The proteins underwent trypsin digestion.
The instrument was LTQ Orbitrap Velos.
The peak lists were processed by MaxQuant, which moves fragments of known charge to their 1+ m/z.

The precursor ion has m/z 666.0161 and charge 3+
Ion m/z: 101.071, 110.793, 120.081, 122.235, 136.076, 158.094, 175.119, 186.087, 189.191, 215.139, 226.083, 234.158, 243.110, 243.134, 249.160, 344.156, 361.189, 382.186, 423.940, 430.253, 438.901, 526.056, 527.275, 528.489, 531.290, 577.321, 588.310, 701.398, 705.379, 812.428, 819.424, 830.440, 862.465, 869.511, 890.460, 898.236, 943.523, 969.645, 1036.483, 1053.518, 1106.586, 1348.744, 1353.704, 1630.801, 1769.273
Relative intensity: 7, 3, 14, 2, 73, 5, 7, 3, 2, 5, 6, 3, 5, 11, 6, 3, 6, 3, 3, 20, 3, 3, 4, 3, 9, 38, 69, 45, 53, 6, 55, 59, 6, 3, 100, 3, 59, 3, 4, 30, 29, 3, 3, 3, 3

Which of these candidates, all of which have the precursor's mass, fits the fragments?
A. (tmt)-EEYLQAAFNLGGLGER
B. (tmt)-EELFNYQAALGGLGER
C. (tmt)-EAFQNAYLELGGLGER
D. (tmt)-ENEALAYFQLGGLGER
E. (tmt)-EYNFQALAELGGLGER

The answer is C. The b and y ion matches total 6 for A, 7 for B, 13 for C, 6 for D and 7 for E.

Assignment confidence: 99%
Fragment assignments: {"b6": 890.460, "immonium Y": 136.076, "y6": 588.310, "y9": 943.523, "y8": 830.440, "b5": 819.424, "b4": 705.379, "y7": 701.398, "b3": 577.321, "b7": 1053.518, "y10": 1106.586, "b2": 430.253, "immonium F": 120.081, "int. LE": 243.134, "y5": 531.290, "y1": 175.119, "immonium Q": 101.071, "y8-H2O": 812.428, "a6": 862.465, "int. LE-CO": 215.139, "int. QN": 243.110, "y1-NH3": 158.094, "int. NA": 186.087, "y3-NH3": 344.156}